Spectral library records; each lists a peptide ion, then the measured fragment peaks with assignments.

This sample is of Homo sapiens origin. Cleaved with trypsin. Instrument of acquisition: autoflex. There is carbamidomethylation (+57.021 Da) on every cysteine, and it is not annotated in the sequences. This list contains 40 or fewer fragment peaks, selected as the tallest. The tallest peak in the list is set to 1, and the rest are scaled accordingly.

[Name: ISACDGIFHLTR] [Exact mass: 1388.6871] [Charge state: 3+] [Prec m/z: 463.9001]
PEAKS
204.083 <0.12>
260.134 <0.10>
265.081 <0.08>
280.162 <0.09>
314.160 <0.08>
322.194 <0.08>
333.082 <0.14>
388.130 <0.08>
389.245 <0.17> <y3>
390.250 <0.28>
491.266 <0.08>
509.289 <0.09> <y4-NH3>
511.286 <0.14>
519.253 <0.10>
519.915 <0.09>
526.310 <1.00> <y4>
543.262 <0.12>
551.759 <0.25>
557.810 <0.09>
559.774 <0.58> <y9++>
595.294 <0.18> <y10++>
595.369 <0.10>
595.788 <0.21>
604.234 <0.16> <b6>
617.314 <0.08>
638.809 <0.23> <y11++>
650.345 <0.08>
665.359 <0.10>
668.298 <0.09>
673.374 <0.83> <y5>
674.368 <0.28>
675.384 <0.13>
786.455 <0.11> <y6>
787.461 <0.15>
843.481 <0.60> <y7>
858.469 <0.14>
958.510 <0.83> <y8>
958.536 <0.08>
969.393 <0.08>
1118.549 <0.29> <y9>
//
Posterior probability: 99%

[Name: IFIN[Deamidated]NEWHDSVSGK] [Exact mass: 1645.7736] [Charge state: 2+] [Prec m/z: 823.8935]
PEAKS
261.160 <0.28> <b2>
291.159 <0.11>
396.189 <0.10>
454.264 <0.14>
489.265 <0.15> <b4>
502.217 <0.11>
544.255 <0.09>
574.257 <0.10>
579.756 <0.10> <y10++>
592.296 <0.15> <y6>
606.243 <0.12>
606.333 <0.09>
608.763 <0.10>
637.269 <0.54> <y11++>
638.285 <0.14>
645.801 <0.12>
674.413 <0.15>
693.816 <1.00> <y12++>
698.874 <0.14>
704.848 <0.75>
729.349 <0.39> <y7>
733.353 <0.09>
758.347 <0.11> <y13-H2O++>
767.347 <0.55> <y13++>
767.852 <0.67> <y13++ 13C>
768.894 <0.14>
814.886 <0.29> <parent-H2O++>
817.430 <0.09>
826.399 <1.00>
826.424 <0.17>
915.429 <0.14> <y8>
916.429 <0.18>
1044.468 <0.26> <y9>
1089.584 <0.10>
1095.558 <0.12>
1150.574 <0.11>
1159.527 <0.21>
1273.543 <0.85> <y11>
1386.630 <0.16> <y12>
1408.701 <0.13>
//
Posterior probability: 95%
Other possibilities: IFINN[Deamidated]EWHDSVSGK [5%]

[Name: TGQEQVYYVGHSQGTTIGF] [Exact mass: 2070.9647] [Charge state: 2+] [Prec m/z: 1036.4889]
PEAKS
416.179 <0.27> <b4>
437.240 <0.31> <y4>
513.228 <0.31>
522.263 <0.24>
544.232 <0.60> <b5>
615.298 <0.24>
625.297 <0.40> <b6-H2O>
643.301 <0.91> <b6>
644.296 <0.27>
653.329 <0.28>
768.351 <0.26>
788.352 <0.28> <b7-H2O>
806.366 <0.84> <b7>
835.366 <0.26>
851.890 <0.26>
859.890 <1.00> <b16-H2O++>
868.891 <0.76> <b16++>
917.436 <0.41>
925.431 <0.23> <b17++>
925.948 <0.32>
955.437 <0.27>
969.430 <0.29> <b8>
982.898 <0.24>
982.969 <0.30>
988.470 <0.48>
1001.136 <0.41>
1001.489 <0.26>
1002.458 <0.25>
1004.460 <0.44>
1004.487 <0.39> <y10>
1005.479 <0.40>
1028.479 <0.26>
1038.533 <0.53>
1038.906 <0.48>
1068.492 <0.32> <b9>
1103.541 <0.30> <y11>
1107.062 <0.23>
1266.613 <0.30> <y12>
1267.615 <0.41> <y12 13C>
1336.631 <0.29>
//
Posterior probability: 99%